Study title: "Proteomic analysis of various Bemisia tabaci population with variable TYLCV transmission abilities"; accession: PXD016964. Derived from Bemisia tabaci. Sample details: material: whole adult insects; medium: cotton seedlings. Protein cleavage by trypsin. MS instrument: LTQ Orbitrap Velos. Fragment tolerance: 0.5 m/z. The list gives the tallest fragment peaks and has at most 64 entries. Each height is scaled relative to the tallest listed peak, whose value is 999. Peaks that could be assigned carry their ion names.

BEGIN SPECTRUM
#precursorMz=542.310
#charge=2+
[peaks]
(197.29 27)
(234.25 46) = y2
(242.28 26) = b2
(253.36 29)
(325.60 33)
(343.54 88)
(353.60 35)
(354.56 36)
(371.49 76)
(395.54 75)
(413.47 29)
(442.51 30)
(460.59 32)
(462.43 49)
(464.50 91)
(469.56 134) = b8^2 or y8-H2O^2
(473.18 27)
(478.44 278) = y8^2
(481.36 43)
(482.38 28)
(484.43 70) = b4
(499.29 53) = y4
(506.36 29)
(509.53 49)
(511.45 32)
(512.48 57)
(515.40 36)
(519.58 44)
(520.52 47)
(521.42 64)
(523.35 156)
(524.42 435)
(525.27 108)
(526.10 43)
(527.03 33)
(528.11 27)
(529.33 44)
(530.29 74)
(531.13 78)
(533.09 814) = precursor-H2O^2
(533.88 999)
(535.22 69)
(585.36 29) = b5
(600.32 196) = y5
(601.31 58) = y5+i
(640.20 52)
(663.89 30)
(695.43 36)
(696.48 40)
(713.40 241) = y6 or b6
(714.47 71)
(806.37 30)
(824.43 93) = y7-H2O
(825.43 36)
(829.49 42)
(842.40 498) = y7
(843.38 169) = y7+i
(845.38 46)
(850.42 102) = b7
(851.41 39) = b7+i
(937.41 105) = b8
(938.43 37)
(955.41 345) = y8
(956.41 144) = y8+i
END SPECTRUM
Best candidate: KIEITQHSK (very high, 99%)
Modifications: none; Chemical formula: C47H82N14O15; Calculated monoisotopic mass: 1082.6084 Da; Backbone bonds with an ion: 6 of 8; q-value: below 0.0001; From protein: Uncharacterized protein (BEMITA_LOCUS3576, A0A9P0A1D8)